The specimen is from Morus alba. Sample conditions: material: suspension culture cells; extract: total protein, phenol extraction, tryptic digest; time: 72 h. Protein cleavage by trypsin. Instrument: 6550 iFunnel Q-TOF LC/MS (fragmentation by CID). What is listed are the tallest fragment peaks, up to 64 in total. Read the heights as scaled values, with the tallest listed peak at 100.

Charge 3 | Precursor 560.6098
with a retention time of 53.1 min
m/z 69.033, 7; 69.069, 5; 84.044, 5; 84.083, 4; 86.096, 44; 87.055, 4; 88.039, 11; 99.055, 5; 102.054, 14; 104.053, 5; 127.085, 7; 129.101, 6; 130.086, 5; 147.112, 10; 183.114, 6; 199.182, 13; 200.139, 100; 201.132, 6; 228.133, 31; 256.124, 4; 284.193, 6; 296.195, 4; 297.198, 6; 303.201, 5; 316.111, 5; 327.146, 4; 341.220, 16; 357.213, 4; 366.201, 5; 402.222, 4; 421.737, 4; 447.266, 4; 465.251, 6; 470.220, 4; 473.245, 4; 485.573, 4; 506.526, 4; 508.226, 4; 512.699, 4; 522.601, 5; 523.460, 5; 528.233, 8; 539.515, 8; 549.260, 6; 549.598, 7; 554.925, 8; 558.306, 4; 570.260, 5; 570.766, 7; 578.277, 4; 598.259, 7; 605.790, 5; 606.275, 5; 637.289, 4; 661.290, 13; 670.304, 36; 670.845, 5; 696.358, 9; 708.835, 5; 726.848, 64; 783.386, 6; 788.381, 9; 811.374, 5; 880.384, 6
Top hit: NLIEAAEQDYEKEK
How sure: 99%
Molecular formula: C72H114N18O28
Explained intensity: 65%
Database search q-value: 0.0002
Protein: RuBisCO large subunit-binding protein subunit beta (L484_002945, W9QWD3)
Protein positions: 408-421
Stretches of unproven order: A6-E7, Y10-E13
Matched peaks:
m/z 69.033, 7 (n/a); 69.069, 5 (n/a); 84.044, 5 (immonium E-18); 84.083, 4 (n/a); 86.096, 44 (immonium L/I); 87.055, 4 (a1); 88.039, 11 (immonium D); 99.055, 5 (n/a); 102.054, 14 (immonium E); 104.053, 5 (n/a); 127.085, 7 (n/a); 129.101, 6 (y1-18); 130.086, 5 (y1-17); 147.112, 10 (y1); 183.114, 6 (n/a); 199.182, 13 (n/a); 200.139, 100 (a2); 201.132, 6 (n/a); 228.133, 31 (b2); 256.124, 4 (n/a); 284.193, 6 (n/a); 296.195, 4 (n/a); 297.198, 6 (n/a); 303.201, 5 (n/a); 316.111, 5 (n/a); 327.146, 4 (n/a); 341.220, 16 (b3); 357.213, 4 (n/a); 366.201, 5 (n/a); 402.222, 4 (n/a); 421.737, 4 (n/a); 447.266, 4 (n/a); 465.251, 6 (n/a); 470.220, 4 (y7(2+)); 473.245, 4 (n/a); 485.573, 4 (n/a); 506.526, 4 (n/a); 508.226, 4 (n/a); 512.699, 4 (n/a); 522.601, 5 (n/a); 523.460, 5 (n/a); 528.233, 8 (n/a); 539.515, 8 (n/a); 549.260, 6 (n/a); 549.598, 7 (n/a); 554.925, 8 (prec-17(3+)); 558.306, 4 (n/a); 570.260, 5 (y9(2+)); 570.766, 7 (y9(2+) iso1); 578.277, 4 (n/a); 598.259, 7 (n/a); 605.790, 5 (y10(2+)); 606.275, 5 (n/a); 637.289, 4 (n/a); 661.290, 13 (y11-18(2+)); 670.304, 36 (y11(2+)); 670.845, 5 (n/a); 696.358, 9 (y5); 708.835, 5 (n/a); 726.848, 64 (y12(2+)); 783.386, 6 (y13(2+)); 788.381, 9 (n/a); 811.374, 5 (y6); 880.384, 6 (n/a)